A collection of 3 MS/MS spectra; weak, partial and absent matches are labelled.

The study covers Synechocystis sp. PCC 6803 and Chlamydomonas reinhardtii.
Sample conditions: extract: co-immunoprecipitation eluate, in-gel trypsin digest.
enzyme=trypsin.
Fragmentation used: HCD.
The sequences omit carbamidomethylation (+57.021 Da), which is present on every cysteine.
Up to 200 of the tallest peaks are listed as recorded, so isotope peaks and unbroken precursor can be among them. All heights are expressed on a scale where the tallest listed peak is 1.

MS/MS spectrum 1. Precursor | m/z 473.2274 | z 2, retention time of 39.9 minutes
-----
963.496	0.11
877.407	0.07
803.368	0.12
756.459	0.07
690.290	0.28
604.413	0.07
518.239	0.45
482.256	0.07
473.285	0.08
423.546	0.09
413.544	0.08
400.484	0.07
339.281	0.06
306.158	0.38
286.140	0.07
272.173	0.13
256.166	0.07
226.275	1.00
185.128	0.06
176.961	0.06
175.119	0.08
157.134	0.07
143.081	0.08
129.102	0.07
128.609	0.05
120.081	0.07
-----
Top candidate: AALGDPN[Deamidated]MR
Confidence: high, 99%
Bond coverage: 5 of 8
Matched peaks: 175.119 -> y1, 306.158 -> y2, 518.239 -> y4, 690.290 -> y6, 803.368 -> y7, 143.081 -> b2, 256.166 -> b3, 286.140 -> internal LGD

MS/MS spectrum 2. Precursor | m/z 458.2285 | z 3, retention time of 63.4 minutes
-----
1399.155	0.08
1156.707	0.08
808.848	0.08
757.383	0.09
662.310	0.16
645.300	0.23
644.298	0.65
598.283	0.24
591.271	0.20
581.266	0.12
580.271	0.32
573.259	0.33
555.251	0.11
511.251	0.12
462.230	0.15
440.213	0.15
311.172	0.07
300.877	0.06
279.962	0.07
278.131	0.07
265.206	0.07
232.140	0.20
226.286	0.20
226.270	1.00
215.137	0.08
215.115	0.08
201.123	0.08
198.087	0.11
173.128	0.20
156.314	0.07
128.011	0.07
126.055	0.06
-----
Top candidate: QSLEAS[Dehydrated]LAETEGR
Confidence: very low, 35%
Other candidates: QS[Dehydrated]LEASLAETEGR (very low, 20%); QSLEASLAE[Dehydrated]TEGR (very low, 15%); QSLE[Dehydrated]ASLAETEGR (very low, 15%)
Matched peaks (top candidate): 232.140 -> y2, 462.230 -> y4, 591.271 -> y5, 662.310 -> y6, 598.283 -> b6, 215.115 -> y2-NH3, 573.259 -> y5-H2O, 644.298 -> y6-H2O, 757.383 -> y7-H2O, 198.087 -> b2-H2O, 311.172 -> b3-H2O, 440.213 -> b4-H2O, 511.251 -> b5-H2O, 580.271 -> b6-H2O, 173.128 -> internal SL-CO, 201.123 -> internal SL, 645.300 -> y6-H2O M+1

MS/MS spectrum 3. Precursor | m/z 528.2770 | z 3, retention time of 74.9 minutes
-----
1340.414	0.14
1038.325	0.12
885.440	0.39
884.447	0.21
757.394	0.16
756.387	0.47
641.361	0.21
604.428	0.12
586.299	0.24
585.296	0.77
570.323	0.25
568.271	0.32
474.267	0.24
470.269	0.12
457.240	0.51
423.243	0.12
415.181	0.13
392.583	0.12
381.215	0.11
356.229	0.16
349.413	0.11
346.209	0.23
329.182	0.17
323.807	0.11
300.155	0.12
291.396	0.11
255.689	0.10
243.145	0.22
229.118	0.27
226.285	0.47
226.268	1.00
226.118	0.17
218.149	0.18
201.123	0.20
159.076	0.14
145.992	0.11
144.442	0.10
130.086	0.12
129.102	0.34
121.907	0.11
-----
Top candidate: NKLNDLEDALQ[Ammonia-loss]QAK
Confidence: very low, 25%
Matched peaks: 218.149 -> y2, 346.209 -> y3, 457.240 -> y4, 570.323 -> y5, 641.361 -> y6, 756.387 -> y7, 885.440 -> y8, 243.145 -> b2, 356.229 -> b3, 470.269 -> b4, 585.296 -> b5, 129.102 -> y1-H2O, 130.086 -> y1-NH3, 201.123 -> y2-NH3, 329.182 -> y3-NH3, 226.118 -> b2-NH3, 568.271 -> b5-NH3, 229.118 -> internal DL, 300.155 -> internal DAL, 586.299 -> b5 M+1, 757.394 -> y7 M+1